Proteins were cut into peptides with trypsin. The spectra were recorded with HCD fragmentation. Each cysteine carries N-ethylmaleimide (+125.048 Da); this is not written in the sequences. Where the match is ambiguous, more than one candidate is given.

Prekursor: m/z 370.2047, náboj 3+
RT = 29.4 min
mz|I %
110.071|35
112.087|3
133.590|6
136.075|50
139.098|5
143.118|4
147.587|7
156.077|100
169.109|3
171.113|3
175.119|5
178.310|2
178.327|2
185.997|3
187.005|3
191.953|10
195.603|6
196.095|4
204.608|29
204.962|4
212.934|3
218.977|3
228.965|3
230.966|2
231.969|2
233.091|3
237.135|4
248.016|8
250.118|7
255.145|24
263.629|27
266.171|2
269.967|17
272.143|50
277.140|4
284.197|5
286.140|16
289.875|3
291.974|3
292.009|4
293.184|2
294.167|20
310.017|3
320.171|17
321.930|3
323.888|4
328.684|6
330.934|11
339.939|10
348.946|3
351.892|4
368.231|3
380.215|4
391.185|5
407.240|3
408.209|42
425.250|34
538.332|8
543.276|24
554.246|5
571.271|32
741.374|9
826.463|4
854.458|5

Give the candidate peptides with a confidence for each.
RHNYIGLVH [99%]

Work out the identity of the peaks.
156.077 = y1; 255.145 = y2; 368.231 = y3; 425.250 = y4; 538.332 = y5; 294.167 = b2; 147.587 = b2^2+; 408.209 = b3; 204.608 = b3^2+; 571.271 = b4; 286.140 = b4^2+; 741.374 = b6; 854.458 = b7; 237.135 = y2-H2O; 407.240 = y4-H2O; 277.140 = b2-NH3; 391.185 = b3-NH3; 195.603 = b3-H2O^2+; 196.095 = b3-NH3^2+; 554.246 = b4-NH3; 266.171 = a2; 380.215 = a3; 543.276 = a4; 826.463 = a7; 143.118 = internal IG-CO; 171.113 = internal IG; 284.197 = internal IGL; 110.071 = Imm-H; 112.087 = Imm-R-NH3; 136.075 = Imm-Y